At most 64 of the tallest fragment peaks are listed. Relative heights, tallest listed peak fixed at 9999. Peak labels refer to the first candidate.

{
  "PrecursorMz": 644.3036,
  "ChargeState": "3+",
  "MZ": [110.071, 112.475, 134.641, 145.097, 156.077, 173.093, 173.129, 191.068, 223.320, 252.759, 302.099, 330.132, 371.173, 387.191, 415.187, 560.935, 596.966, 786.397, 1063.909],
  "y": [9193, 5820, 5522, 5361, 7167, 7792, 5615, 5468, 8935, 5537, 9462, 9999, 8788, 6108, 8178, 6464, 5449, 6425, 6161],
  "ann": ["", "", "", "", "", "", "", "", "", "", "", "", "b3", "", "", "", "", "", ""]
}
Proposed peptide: IC(cam)PQC(cam)VAC(cam)PDGAGGGKGVK
P(correct): 60%
Alternatives: another sequence or form (prob. 40%)
Measured neutral mass: 1929.889 Da

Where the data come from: Sampled organism(s): Sordaria macrospora. Sample details: material: mycelium, biotin affinity-enriched proteins; medium: Biomalt maize medium. Protein digestion was performed with trypsin. The instrument used was Q Exactive HF. Fragments with a clear isotope pattern were recalculated as singly charged ions.